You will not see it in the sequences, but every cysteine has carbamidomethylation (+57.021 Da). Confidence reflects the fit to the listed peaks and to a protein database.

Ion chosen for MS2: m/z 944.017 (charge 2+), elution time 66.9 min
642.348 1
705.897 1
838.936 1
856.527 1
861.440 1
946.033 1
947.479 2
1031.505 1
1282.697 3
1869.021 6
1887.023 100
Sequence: EIFSKPDVDGGLIGGAALK
Confidence: 60%
Measured neutral mass: 1886.019 Da
Fragment matches: y15++ at 705.897; y10 at 856.527; b9 at 1031.505; y14 at 1282.697; precursor at 1887.023

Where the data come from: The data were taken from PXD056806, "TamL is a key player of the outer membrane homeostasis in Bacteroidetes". Organism: Flavobacterium johnsoniae. Recorded for this sample: medium: CYE medium. Proteolysis was carried out with trypsin. These spectra were measured on timsTOF Pro.